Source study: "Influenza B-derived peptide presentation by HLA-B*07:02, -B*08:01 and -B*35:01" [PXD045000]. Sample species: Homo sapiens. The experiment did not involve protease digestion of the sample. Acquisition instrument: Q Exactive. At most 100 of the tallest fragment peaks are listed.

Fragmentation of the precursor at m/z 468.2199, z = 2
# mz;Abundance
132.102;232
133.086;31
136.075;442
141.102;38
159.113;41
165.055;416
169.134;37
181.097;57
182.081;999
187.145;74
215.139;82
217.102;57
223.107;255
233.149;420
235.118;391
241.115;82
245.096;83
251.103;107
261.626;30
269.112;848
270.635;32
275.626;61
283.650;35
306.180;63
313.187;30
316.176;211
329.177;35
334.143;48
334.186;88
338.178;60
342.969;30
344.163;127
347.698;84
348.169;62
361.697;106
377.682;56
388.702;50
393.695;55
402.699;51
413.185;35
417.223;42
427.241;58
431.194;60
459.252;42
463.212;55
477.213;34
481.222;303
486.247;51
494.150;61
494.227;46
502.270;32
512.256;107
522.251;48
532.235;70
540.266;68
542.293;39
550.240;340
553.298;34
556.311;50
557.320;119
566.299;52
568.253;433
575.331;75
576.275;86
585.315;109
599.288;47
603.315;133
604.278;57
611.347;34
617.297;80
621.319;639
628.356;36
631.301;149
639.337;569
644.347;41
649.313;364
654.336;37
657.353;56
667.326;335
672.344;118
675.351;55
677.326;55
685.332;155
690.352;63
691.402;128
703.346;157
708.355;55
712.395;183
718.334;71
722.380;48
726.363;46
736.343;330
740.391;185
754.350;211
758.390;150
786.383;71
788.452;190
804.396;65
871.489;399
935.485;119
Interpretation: HPVM(ox)SVSY
Confidence: 99%
Could also be: none in contention
Modified residues: oxidation on M4
Molecular formula: C41H62N10O13S
Mass error: +3.6 ppm
Explained intensity: 44%
Protein match: Proton-activated chloride channel (PACC1, Q9H813)
Residues: 98-105
Order taken from the database: H1-P2
Marked peaks: 136.075 [Y immonium], 182.081 [y_1], 235.118 [b_2], 241.115 [b_4++], 251.103 [y_2-H2O], 269.112 [y_2], 275.626 [b_5-H2O++], 316.176 [b_3-H2O], 334.143 [internal VM(ox)S], 334.186 [b_3], 344.163 [internal PVM(ox)], 377.682 [b_7++], 417.223 [b_4-CH4SO], 431.194 [internal PVM(ox)S], 463.212 [b_4-H2O], 481.222 [b_4], 550.240 [b_5-H2O], 568.253 [b_5], 617.297 [internal PVM(ox)SVS], 649.313 [b_6-H2O], 667.326 [b_6], 690.352 [b_7-CH4SO], 726.363 [a_7], 736.343 [b_7-H2O], 754.350 [b_7]